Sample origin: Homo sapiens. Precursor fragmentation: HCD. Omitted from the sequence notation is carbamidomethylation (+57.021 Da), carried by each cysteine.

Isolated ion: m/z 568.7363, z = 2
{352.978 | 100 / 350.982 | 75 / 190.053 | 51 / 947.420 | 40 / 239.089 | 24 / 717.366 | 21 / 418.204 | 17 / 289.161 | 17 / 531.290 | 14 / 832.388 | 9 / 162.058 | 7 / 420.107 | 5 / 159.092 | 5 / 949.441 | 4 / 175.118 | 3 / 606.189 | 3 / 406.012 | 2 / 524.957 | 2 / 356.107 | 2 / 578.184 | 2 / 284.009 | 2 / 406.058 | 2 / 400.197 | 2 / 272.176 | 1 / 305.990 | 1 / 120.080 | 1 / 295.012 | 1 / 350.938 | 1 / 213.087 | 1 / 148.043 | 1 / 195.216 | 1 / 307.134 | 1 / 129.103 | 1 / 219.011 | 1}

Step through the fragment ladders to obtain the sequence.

The 2+ precursor ion, m/z 568.7363, has neutral mass 1135.458 Da.

The y ions, taken from the C-terminus, build up from water plus a proton (19.018):
y1 175.118: +156.100 = R
y2 289.161: +114.043 = N
y3 418.204: +129.043 = E
y4 531.290: +113.086 = L/I
y5 717.366: +186.076 = W
y6 832.388: +115.022 = D
y7 947.420: +115.032 = D
Remainder from the last y ion to MH+: 189.05 = M(+15.99) with the terminal +42.01

Reading the b ions from the N-terminus, with a proton (1.007) as the start:
b1 190.053: +189.046 = M(+15.99) with the terminal +42.01
b3 420.107: +230.054 = tentatively D + D
b4 606.189: +186.082 = W

Sequence matched: (+42.01)-M(+15.99)DDWLENR (theoretical mass 1135.460 Da). Caveat: nothing in these steps tells L from I.

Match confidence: 99%
Interpreted peaks: b1 = 190.05, y7 = 947.42, y5 = 717.37, y3 = 418.20, y2 = 289.16, y4 = 531.29, y6 = 832.39, a1 = 162.06, b3 = 420.11, immonium W = 159.09, y1 = 175.12, b4 = 606.19, b3-CH4SO = 356.11, y3-H2O = 400.20